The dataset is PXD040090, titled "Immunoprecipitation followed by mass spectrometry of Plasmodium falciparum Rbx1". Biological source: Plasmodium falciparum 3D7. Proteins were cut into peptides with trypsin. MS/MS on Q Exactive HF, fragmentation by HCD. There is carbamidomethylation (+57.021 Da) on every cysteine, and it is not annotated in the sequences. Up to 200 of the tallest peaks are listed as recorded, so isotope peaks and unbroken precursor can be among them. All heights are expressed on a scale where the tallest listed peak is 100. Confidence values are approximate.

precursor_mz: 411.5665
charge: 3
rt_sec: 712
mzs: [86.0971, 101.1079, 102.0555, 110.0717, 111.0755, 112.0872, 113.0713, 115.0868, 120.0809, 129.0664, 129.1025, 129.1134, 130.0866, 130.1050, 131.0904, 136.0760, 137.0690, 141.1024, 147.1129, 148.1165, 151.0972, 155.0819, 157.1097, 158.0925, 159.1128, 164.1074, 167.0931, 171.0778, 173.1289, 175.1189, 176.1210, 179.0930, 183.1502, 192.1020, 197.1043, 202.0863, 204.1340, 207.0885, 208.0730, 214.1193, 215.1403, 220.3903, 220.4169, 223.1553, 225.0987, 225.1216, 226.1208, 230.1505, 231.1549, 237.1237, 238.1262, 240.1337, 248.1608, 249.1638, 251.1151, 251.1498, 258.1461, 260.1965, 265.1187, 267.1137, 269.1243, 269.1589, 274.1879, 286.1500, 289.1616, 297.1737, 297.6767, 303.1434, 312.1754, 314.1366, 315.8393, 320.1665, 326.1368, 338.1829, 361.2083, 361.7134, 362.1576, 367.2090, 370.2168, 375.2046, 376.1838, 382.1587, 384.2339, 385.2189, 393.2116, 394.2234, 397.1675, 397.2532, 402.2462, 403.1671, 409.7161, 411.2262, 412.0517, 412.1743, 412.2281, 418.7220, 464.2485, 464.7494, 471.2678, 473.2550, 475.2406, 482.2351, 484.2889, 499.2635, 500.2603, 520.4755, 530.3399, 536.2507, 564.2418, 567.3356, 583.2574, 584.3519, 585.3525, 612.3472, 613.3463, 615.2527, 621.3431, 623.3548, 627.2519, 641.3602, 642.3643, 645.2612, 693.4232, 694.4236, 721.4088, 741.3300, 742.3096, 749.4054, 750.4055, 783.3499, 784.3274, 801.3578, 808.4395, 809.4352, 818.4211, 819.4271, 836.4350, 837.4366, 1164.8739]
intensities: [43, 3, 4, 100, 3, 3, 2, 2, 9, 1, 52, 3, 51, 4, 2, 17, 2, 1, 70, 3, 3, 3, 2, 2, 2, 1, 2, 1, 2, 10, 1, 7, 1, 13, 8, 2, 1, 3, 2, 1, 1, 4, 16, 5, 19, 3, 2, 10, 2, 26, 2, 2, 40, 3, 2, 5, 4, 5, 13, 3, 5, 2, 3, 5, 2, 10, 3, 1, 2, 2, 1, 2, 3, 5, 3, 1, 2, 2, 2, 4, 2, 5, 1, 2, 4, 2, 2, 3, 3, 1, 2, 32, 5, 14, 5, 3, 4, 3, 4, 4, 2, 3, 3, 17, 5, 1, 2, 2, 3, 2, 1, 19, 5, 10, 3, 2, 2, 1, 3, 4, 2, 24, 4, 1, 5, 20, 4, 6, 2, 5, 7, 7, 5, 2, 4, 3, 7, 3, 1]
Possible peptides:
1. ERVNIHSHIK | 0.98
Modified residues: none; Calculated monoisotopic mass: 1231.6786 Da; Matched intensity: 54%; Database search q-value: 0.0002; Source protein: RuvB-like helicase (PF3D7_1106000, Q8IIU3); Location: 17-26; Species: Plasmodium falciparum; Neutral mass: 1231.678 Da; Order taken from the database: E1-R2
What each peak is: 110.0717 [imm. H], 147.1129 [y1], 129.1025 [y1-H2O], 130.0866 [y1-NH3], 86.0971 [imm. L/I], 225.0987 [internal HS], 584.3519 [a5], 499.2635 [b4], 612.3472 [b5], 197.1043 [internal HS-CO], 836.4350 [b7], 749.4054 [b6], 585.3525 [a5 isotope], 721.4088 [a6], 223.1553 [internal IH-CO], 286.1500 [b2], 260.1965 [y2], 269.1243 [b2-NH3], 338.1829 [internal IHS], 808.4395 [a7], 251.1498 [internal IH], 375.2046 [b6++], 818.4211 [b7-H2O], 102.0555 [a1], 471.2678 [a4], 130.1050 [y1-H2O isotope], 112.0872 [imm. R-NH3], 111.0755 [imm. H isotope], 484.2889 [y4], 819.4271 [b7-H2O isotope], 101.1079 [imm. K], 207.0885 [internal HS-H2O], 837.4366 [b7 isotope], 418.7220 [b7++], 129.1134 [imm. R], 613.3463 [b5 isotope], 482.2351 [b4-NH3], 397.2532 [y3], 148.1165 [y1 isotope], 409.7161 [b7-H2O++], 475.2406 [internal IHSH], 385.2189 [b3], 370.2168 [internal RVN], 367.2090 [b3-H2O], 750.4055 [b6 isotope], 362.1576 [internal HSH], 621.3431 [y5], 131.0904 [y1-NH3 isotope], 214.1193 [internal VN]